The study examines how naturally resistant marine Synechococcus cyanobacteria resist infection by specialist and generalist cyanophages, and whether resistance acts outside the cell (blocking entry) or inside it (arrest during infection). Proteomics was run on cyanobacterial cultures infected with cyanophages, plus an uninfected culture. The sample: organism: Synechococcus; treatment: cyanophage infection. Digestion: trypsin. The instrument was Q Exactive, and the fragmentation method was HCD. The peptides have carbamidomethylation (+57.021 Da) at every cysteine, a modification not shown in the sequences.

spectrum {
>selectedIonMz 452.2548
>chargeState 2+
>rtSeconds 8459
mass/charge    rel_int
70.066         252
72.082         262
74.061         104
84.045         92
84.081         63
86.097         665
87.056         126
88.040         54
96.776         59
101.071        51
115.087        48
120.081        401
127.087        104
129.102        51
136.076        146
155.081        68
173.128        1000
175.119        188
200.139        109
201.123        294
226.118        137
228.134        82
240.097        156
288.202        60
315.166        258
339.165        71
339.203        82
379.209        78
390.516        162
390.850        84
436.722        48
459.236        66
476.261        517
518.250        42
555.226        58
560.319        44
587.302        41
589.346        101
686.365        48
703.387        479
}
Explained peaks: {"y1 +R": 175.12, "y3 +GF": 379.21, "y4 +P": 476.26, "y5 +L": 589.35, "y6 +N": 703.39, "b2 +SI": 201.12, "b3 +N": 315.17, "y4-NH3": 459.24, "y6-NH3": 686.37, "a2": 173.13, "internal-PG-CO": 127.09, "internal-PG": 155.08, "internal-IN-CO": 200.14, "internal-IN": 228.13, "P immonium": 70.07, "L/I immonium": 86.10, "N immonium": 87.06, "F immonium": 120.08}
First choice: SINLPGFR (prob. 0.99)
Modifications: none
Chemical formula: C41H66N12O11
Monoisotopic mass: 902.4974 Da
Precursor mass error: -2.6 ppm
Measured neutral mass: 902.495 Da
Order not fixed by the main ion series: S1-I2, G6-F7